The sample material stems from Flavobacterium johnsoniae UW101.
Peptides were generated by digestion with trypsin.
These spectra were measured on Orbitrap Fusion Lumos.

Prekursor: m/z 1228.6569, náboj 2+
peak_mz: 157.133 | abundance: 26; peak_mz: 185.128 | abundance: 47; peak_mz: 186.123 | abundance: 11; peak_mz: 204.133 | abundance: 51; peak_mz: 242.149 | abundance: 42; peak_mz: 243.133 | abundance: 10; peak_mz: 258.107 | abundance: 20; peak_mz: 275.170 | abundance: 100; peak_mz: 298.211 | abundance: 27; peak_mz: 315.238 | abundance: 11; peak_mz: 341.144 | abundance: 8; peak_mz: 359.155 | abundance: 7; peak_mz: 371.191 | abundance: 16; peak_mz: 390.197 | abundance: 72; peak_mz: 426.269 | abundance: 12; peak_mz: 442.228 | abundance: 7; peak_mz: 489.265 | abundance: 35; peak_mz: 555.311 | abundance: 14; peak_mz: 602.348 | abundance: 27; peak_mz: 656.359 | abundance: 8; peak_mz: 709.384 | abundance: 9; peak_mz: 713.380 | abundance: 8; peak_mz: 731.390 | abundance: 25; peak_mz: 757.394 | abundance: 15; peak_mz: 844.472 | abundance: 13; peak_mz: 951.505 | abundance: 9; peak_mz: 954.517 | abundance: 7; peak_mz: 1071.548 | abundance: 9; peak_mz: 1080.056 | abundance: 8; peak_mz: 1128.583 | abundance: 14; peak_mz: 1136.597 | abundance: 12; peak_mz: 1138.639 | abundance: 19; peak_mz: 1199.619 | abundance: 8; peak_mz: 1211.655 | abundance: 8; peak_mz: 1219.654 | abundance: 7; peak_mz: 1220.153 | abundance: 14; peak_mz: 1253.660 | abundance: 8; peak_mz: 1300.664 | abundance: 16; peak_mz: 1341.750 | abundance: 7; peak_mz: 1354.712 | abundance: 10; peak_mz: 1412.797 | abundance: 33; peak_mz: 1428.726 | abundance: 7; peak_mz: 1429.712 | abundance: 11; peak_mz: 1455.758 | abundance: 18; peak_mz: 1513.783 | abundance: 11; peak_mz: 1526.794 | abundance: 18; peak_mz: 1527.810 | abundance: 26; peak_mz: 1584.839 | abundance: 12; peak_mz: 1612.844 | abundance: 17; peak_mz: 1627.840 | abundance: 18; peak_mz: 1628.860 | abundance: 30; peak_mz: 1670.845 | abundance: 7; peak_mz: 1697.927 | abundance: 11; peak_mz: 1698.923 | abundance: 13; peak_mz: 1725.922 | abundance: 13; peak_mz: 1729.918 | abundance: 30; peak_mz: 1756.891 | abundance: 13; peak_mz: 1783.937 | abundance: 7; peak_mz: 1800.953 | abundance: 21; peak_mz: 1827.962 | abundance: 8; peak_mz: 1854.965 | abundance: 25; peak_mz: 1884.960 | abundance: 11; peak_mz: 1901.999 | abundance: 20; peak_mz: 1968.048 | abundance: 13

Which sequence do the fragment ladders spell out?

The precursor is at m/z 1228.6569, its charge is 2+, and its neutral mass is 2455.299 Da.

y fragments, read from the C-terminus, starting with one water and one proton (19.018):
y2 204.133: +185.115 = maybe G + K; order not shown
y3 275.170: +71.037 = A
y4 390.197: +115.027 = D
y5 489.265: +99.068 = V
y6 602.348: +113.083 = L/I
y7 731.390: +129.042 = E
y8 844.472: +113.082 = L/I
y? 1341.750: +497.278 = an open gap
y? 1412.797: +71.047 = A
y? 1527.810: +115.013 = D
y? 1628.860: +101.050 = T
y? 1729.918: +101.058 = T
y? 1800.953: +71.035 = A
y? 1901.999: +101.046 = T
Delta mass, final y ion to intact peptide (MH+): 554.31 = an open gap

b series | from N-terminus | start H+ (1.007):
b2 185.128: +184.121 = maybe A + L/I; order not shown
b3 298.211: +113.083 = L/I
b4 426.269: +128.058 = Q
b5 555.311: +129.042 = E
b6 656.359: +101.048 = T
b? 1513.783: +857.424 = an open gap
b? 1612.844: +99.061 = V
b? 1725.922: +113.078 = L/I
b? 1854.965: +129.043 = E
b? 1968.048: +113.083 = L/I

From b 1513.783, y 1341.750 and the neutral mass: 398.22 = an open gap

Sequence with mass gaps: [184.121 Da]LQETATTDA[398.22 Da]VLELVDA[185.115 Da]. Any L could be I.

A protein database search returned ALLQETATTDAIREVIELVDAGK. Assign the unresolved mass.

AL accounts for the 184.121 gap (calc. 184.121).
IRE accounts for the 398.22 gap (calc. 398.228).
GK accounts for the 185.115 gap (calc. 185.116).
Its calculated mass is 2455.317 Da, and the precursor gives 2455.299.

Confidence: very strong
Assignments: y2+ +GK 204.133; y3+ +A 275.170; y4+ +D 390.197; y5+ +V 489.265; y6+ +L 602.348; y7+ +E 731.390; y8+ +I 844.472; y12+ 1341.750; y13+ +A 1412.797; y14+ +D 1527.810; y15+ +T 1628.860; y16+ +T 1729.918; y17+ +A 1800.953; y18+ +T 1901.999; y18++ 951.505; y20++ +QE 1080.056; y21++ +L 1136.597; b2+ +AL 185.128; b3+ +L 298.211; b4+ +Q 426.269; b5+ +E 555.311; b6+ +T 656.359; b14+ 1513.783; b14++ 757.394; b15+ +V 1612.844; b16+ +I 1725.922; b17+ +E 1854.965; b18+ +L 1968.048; y2-H2O+ 186.123; y7-H2O+ 713.380; y11-NH3+ 1211.655; y17-NH3+ 1783.937; y18-NH3+ 1884.960; y20-NH3++ 1071.548; b7-H2O+ 709.384; a2+ 157.133; a15+ 1584.839; a16+ 1697.927; precursor-H2O++ 1219.654; precursor-NH3++ 1220.153; internal LQ 242.149; internal IE 243.133; internal QE 258.107; internal QET-H2O 341.144; internal QET 359.155; internal LQE 371.191; a16+ iso1 1698.923